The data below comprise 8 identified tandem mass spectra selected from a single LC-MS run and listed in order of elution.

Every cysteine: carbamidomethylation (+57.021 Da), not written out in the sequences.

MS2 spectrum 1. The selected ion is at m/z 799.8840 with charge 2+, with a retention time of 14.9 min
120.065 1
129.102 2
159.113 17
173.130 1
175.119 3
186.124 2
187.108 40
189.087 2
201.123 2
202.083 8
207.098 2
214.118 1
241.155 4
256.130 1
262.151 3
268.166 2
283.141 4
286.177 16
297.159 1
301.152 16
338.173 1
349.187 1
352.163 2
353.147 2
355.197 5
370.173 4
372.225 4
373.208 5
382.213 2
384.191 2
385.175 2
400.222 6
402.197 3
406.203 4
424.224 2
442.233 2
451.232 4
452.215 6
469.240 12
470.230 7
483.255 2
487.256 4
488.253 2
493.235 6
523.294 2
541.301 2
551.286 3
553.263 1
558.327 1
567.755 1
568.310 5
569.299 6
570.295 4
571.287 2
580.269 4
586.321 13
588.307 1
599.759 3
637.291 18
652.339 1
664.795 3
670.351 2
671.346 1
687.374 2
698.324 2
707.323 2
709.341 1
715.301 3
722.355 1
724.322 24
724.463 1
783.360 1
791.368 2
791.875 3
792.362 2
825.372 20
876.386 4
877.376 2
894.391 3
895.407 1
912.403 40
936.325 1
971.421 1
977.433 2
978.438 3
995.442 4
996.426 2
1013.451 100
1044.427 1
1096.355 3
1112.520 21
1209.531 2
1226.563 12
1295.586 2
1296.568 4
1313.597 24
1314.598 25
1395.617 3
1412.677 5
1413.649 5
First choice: SVVSNVTSTSGSSGSSR
Match probability: 99%
Molecular formula: C61H107N21O29
Theoretical neutral mass: 1597.7544 Da
Mass error: -0.6 ppm
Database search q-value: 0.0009
Organism: Homo sapiens
Order taken from the database: S1-V2
Annotation: 159.113 a2, 173.130 VT-CO internal, 175.119 y1, 186.124 NV-CO internal, 187.108 b2, 189.087 TS internal, 201.123 VT internal, 202.083 SN internal, 214.118 NV internal, 262.151 y2, 268.166 b3-H2O, 283.141 VSN-H2O internal, 286.177 b3, 301.152 VSN internal, 349.187 y3, 355.197 b4-H2O, 373.208 b4, 400.222 VVSN internal, 402.197 SNVT internal, 406.203 y4, 469.240 b5-H2O, 470.230 b5-NH3, 487.256 b5, 493.235 y5, 558.327 a6, 568.310 b6-H2O, 569.299 b6-NH3, 580.269 y6, 586.321 b6, 637.291 y7, 687.374 b7, 698.324 y15-NH3++, 724.322 y8, 791.368 parent-NH3++, 791.875 parent-NH3++ M+1, 825.372 y9, 894.391 y10-H2O, 912.403 y10, 995.442 y11-H2O, 996.426 y11-NH3, 1013.451 y11, 1112.520 y12, 1209.531 y13-NH3, 1226.563 y13, 1295.586 y14-H2O, 1296.568 y14-NH3, 1313.597 y14, 1314.598 y14 M+1

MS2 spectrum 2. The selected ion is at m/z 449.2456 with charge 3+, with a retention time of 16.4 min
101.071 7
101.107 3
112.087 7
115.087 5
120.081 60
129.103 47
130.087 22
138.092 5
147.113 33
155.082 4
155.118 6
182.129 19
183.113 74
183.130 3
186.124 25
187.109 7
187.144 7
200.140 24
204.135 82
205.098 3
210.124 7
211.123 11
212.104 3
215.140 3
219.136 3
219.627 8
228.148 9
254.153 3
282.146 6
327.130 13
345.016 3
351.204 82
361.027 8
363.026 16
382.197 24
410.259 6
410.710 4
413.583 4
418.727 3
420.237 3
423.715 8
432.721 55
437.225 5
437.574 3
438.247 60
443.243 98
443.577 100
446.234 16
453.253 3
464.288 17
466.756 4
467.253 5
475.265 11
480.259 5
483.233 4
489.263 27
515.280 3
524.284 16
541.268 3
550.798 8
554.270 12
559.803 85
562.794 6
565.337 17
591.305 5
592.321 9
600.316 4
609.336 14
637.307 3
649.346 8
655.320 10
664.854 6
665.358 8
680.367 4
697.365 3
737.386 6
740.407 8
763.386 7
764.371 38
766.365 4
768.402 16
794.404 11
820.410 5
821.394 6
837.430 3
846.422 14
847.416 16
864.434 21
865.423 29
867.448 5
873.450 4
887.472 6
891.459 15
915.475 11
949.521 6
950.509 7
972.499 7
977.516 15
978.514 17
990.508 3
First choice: QVARPGGDTIFGK
Match probability: 99%
Molecular formula: C59H96N18O18
Theoretical neutral mass: 1344.7150 Da
Mass error: -0.0 ppm
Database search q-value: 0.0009
Organism: Homo sapiens
Order taken from the database: Q1-V2
Annotation: 101.071 a1, 101.107 imm K, 112.087 imm R-NH3, 120.081 imm F, 129.103 y1-H2O, 130.087 y1-NH3, 147.113 y1, 155.082 PG internal, 186.124 y2-H2O, 187.109 y2-NH3, 187.144 TI-CO internal, 200.140 a2, 204.135 y2, 205.098 FG internal, 210.124 b2-H2O, 212.104 PGG internal, 215.140 TI internal, 219.136 b4-H2O++, 219.627 b4-NH3++, 228.148 AR internal, 282.146 b3-NH3, 327.130 PGGD internal, 351.204 y3, 382.197 b8-H2O++, 432.721 b9-H2O++, 437.225 y9-H2O++, 438.247 b4-NH3, 443.243 parent-H2O+++, 443.577 parent-H2O+++ M+1, 446.234 y9++, 464.288 y4, 489.263 b10-H2O++, 515.280 y10-H2O++, 524.284 y10++, 550.798 y11-H2O++, 559.803 y11++, 562.794 b11-H2O++, 565.337 y5, 591.305 b12-H2O++, 592.321 b6-NH3, 600.316 b12++, 649.346 b7-NH3, 680.367 y6, 737.386 y7, 763.386 b8-H2O, 764.371 b8-NH3, 794.404 y8, 864.434 b9-H2O, 865.423 b9-NH3, 873.450 y9-H2O, 891.459 y9, 977.516 b10-H2O, 978.514 b10-H2O M+1

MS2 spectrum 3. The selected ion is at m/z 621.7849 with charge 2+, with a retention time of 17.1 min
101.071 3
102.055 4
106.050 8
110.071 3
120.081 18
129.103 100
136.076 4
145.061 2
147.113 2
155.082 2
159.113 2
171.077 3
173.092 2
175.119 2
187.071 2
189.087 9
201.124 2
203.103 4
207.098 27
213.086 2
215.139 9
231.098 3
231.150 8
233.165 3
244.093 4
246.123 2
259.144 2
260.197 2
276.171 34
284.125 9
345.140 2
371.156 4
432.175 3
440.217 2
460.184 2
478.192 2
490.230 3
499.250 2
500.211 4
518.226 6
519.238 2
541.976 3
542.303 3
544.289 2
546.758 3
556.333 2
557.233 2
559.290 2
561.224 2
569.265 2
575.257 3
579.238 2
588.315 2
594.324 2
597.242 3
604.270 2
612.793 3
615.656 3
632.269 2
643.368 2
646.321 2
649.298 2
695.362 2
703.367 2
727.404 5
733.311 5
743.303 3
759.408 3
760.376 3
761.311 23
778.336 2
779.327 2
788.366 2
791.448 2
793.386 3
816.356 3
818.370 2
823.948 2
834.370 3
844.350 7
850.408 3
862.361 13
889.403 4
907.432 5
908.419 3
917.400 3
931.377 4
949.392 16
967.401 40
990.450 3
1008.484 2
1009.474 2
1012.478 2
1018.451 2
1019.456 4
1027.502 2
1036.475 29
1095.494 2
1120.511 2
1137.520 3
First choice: FKPGESFGGETS
Match probability: 99%
Molecular formula: C55H79N13O20
Theoretical neutral mass: 1241.5564 Da
Mass error: -1.0 ppm
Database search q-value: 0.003
Organism: Homo sapiens
Order taken from the database: P3-E5
Annotation: 102.055 imm E, 106.050 y1, 120.081 imm F, 189.087 y2-H2O, 207.098 y2, 244.093 GGE internal, 259.144 b2-NH3, 276.171 b2, 284.125 PGE internal, 345.140 GGET internal, 371.156 PGES internal, 432.175 y5-H2O, 518.226 PGESF internal, 559.290 b5, 569.265 b11++, 579.238 y6-H2O, 646.321 b6, 793.386 b7, 850.408 b8, 907.432 b9, 949.392 y10-H2O, 967.401 y10, 1008.484 a10, 1019.456 b10-NH3, 1036.475 b10, 1095.494 y11, 1137.520 b11

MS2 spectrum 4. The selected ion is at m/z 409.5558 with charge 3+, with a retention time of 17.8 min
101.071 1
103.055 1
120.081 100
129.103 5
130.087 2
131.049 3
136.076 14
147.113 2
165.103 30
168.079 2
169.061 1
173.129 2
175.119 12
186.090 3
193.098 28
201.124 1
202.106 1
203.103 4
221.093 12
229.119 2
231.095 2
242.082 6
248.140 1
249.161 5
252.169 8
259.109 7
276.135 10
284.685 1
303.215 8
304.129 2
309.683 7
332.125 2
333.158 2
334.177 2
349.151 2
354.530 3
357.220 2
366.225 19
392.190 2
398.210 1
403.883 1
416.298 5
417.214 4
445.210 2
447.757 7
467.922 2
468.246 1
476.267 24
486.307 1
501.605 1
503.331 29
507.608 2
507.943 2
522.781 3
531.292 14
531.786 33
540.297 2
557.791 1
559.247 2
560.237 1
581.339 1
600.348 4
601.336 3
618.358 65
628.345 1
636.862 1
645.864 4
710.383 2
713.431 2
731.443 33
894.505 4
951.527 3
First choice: FQGYIDSLKR
Match probability: 99%
Molecular formula: C56H87N15O16
Theoretical neutral mass: 1225.6455 Da
Mass error: +0.0 ppm
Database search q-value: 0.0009
Organism: Homo sapiens
Order taken from the database: none
Annotation: 101.071 imm Q, 120.081 imm F, 136.076 imm Y, 173.129 SL-CO internal, 175.119 y1, 193.098 GY-CO internal, 201.124 SL internal, 221.093 GY internal, 229.119 ID internal, 248.140 a2, 252.169 y4++, 259.109 b2-NH3, 276.135 b2, 303.215 y2, 309.683 y5++, 333.158 b3, 334.177 GYI internal, 349.151 QGY internal, 357.220 y6-H2O++, 366.225 y6++, 403.883 parent-NH3+++, 416.298 y3, 447.757 y7++, 476.267 y8++, 486.307 y4-NH3, 503.331 y4, 531.292 y9-H2O++, 531.786 y9-NH3++, 540.297 y9++, 600.348 y5-H2O, 601.336 y5-NH3, 618.358 y5, 713.431 y6-H2O, 731.443 y6, 894.505 y7, 951.527 y8

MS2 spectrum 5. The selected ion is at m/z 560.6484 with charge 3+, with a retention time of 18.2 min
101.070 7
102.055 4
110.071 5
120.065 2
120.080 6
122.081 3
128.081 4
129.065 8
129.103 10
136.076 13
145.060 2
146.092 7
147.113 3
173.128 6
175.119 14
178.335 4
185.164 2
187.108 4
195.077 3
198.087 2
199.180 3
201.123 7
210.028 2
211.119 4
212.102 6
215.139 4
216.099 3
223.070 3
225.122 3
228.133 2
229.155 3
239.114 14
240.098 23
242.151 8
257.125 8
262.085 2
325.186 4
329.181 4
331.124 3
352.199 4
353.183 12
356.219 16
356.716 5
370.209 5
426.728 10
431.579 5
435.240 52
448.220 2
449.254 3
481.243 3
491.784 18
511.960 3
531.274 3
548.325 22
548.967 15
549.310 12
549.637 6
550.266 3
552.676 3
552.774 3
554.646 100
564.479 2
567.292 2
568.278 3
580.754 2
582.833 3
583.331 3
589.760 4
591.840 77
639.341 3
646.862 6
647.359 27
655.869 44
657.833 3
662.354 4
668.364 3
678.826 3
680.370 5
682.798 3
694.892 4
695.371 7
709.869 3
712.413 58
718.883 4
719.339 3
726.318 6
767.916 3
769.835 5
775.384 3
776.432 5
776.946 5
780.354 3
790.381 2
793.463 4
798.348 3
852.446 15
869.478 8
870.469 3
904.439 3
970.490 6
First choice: QQLQSLIPNNNVRR
Match probability: 99%
Molecular formula: C70H122N26O22
Theoretical neutral mass: 1678.9227 Da
Mass error: +0.4 ppm
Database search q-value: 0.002
Order taken from the database: P8-R13
Annotation: 101.070 a1, 173.128 SL-CO internal, 175.119 y1, 198.087 QS-H2O internal, 201.123 SL internal, 212.102 PN internal, 216.099 QS internal, 239.114 b2-H2O, 240.098 b2-NH3, 242.151 QL internal, 257.125 b2, 325.186 IPN internal, 329.181 LQS internal, 352.199 b3-H2O, 353.183 b3-NH3, 370.209 b3, 426.728 y7-NH3++, 435.240 y7++, 481.243 b4-NH3, 491.784 y8++, 548.325 y9++, 554.646 parent-H2O+++, 567.292 b5-H2O, 568.278 b5-NH3, 582.833 y10-H2O++, 583.331 y10-NH3++, 591.840 y10++, 646.862 y11-H2O++, 647.359 y11-NH3++, 655.869 y11++, 680.370 b6-H2O, 712.413 y12++, 793.463 b7-H2O, 852.446 y7-NH3, 869.478 y7

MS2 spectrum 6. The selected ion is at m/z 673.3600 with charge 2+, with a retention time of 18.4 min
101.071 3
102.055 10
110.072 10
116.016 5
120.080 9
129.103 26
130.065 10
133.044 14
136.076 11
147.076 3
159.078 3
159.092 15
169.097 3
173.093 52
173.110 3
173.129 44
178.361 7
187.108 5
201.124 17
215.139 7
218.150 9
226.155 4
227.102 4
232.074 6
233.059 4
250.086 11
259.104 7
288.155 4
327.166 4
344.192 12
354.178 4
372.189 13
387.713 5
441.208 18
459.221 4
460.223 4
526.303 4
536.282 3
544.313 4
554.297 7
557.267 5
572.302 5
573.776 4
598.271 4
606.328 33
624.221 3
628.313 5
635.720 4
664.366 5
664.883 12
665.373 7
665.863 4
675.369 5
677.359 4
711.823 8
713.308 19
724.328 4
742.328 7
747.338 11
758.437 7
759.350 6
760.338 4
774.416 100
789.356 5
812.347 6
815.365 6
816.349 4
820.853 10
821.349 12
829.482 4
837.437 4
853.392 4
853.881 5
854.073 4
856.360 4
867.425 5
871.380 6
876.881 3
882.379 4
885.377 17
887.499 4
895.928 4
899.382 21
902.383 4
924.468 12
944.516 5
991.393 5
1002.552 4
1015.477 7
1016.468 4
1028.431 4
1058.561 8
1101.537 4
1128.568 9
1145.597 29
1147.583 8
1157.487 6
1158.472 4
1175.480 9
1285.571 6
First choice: SISGGGLPAPYQAK
Match probability: 99%
Molecular formula: C60H96N16O19
Theoretical neutral mass: 1344.7038 Da
Mass error: +1.2 ppm
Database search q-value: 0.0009
Organism: Homo sapiens
Order taken from the database: S1-I2, Y11-Q12, A13-K14
Annotation: 101.071 imm Q, 129.103 y1-H2O, 136.076 imm Y, 173.129 a2, 201.124 b2, 218.150 y2, 259.104 SGGG internal, 288.155 b3, 327.166 b4-H2O, 387.713 y7++, 441.208 b6-H2O, 459.221 b6, 460.223 APYQ internal, 554.297 b7-H2O, 572.302 b7, 606.328 y5, 628.313 PAPYQA internal, 677.359 y6, 774.416 y7, 837.437 b10, 887.499 y8, 944.516 y9, 1058.561 y11, 1128.568 b12, 1145.597 y12

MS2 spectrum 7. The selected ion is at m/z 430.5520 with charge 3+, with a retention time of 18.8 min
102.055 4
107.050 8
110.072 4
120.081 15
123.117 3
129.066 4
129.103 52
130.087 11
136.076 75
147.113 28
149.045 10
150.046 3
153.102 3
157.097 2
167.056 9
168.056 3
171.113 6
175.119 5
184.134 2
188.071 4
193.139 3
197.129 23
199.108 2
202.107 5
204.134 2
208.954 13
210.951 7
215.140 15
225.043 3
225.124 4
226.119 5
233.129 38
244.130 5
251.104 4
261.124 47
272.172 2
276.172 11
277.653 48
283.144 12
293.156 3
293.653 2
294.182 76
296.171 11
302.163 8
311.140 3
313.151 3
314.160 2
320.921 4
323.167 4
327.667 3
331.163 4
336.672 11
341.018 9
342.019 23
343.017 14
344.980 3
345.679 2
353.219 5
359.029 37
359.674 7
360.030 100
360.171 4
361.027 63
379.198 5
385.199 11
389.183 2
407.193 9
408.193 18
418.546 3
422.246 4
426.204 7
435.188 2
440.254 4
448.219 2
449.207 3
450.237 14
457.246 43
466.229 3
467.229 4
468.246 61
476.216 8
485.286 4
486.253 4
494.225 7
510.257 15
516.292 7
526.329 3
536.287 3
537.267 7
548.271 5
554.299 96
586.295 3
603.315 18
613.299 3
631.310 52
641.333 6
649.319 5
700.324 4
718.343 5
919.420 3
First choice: EIKDYSPYFK
Match probability: 99%
Molecular formula: C62H88N12O18
Theoretical neutral mass: 1288.6340 Da
Mass error: +0.2 ppm
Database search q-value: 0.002
Order taken from the database: E1-K3
Annotation: 102.055 a1, 120.081 imm F, 129.103 y1-H2O, 130.087 y1-NH3, 136.076 imm Y, 147.113 y1, 215.140 a2, 225.124 b2-H2O, 233.129 PY-CO internal, 244.130 KD internal, 251.104 YS internal, 261.124 PY internal, 276.172 y2-H2O, 277.653 y4++, 283.144 YF-CO internal, 294.182 y2, 311.140 YF internal, 353.219 b3-H2O, 359.674 b6-H2O++, 360.171 b6-NH3++, 407.193 KDY internal, 408.193 PYF internal, 457.246 y3, 468.246 b4-H2O, 486.253 b4, 494.225 KDYS internal, 536.287 y4-H2O, 537.267 y4-NH3, 554.299 y4, 631.310 b5-H2O, 641.333 y5, 649.319 b5, 718.343 b6-H2O, 919.420 y7

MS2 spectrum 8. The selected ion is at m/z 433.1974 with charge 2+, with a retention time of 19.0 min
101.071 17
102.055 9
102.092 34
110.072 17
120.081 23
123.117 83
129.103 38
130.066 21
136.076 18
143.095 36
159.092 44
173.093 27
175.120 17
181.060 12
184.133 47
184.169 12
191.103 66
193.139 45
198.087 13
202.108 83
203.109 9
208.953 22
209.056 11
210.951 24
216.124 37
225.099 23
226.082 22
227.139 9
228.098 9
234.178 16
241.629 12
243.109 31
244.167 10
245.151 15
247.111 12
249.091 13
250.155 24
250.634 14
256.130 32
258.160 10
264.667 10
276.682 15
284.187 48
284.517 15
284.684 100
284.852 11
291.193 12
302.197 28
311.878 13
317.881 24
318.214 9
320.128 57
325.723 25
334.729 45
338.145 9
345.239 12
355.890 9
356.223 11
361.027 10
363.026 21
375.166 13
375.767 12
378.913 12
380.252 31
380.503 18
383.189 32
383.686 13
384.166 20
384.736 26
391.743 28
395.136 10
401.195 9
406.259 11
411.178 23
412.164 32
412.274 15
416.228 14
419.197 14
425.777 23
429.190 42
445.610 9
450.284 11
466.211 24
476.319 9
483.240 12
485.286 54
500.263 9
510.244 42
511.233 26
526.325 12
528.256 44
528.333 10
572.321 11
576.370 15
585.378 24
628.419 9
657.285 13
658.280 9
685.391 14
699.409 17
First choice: QNWVM(+15.99)TA
Match probability: 95%
Molecular formula: C37H56N10O12S
Theoretical neutral mass: 864.3800 Da
Mass error: +0.3 ppm
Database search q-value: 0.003
Organism: Homo sapiens
Order taken from the database: Q1-N2, T6-A7
Annotation: 101.071 a1, 159.092 imm W, 173.093 y2-H2O, 191.103 y2, 225.099 b2-H2O, 226.082 b2-NH3, 243.109 b2, 320.128 y3-H2O, 338.145 y3, 401.195 a3, 411.178 b3-H2O, 412.164 b3-NH3, 419.197 y4-H2O, 429.190 b3, 500.263 a4, 510.244 b4-H2O, 511.233 b4-NH3, 528.256 b4, 657.285 b5-H2O

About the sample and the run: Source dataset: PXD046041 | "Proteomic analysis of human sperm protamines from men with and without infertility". Biological source: Homo sapiens. The study assesses protamine isoforms and post-translational modifications in human sperm to find how they differ in infertile men with reduced sperm motility or low sperm count. Sperm from fertile normozoospermic men, infertile asthenozoospermic men and infertile oligoasthenoteratozoospermic men were analysed by top-down and bottom-up LC-MS. These bottom-up runs digest gel-isolated protamine bands with trypsin, chymotrypsin or elastase. Recorded for this sample: material: sperm; extract: acid-extracted protamines, gel bands of protamine 1 and 2. Proteins were cut into peptides with trypsin. The data come from Orbitrap Fusion Lumos.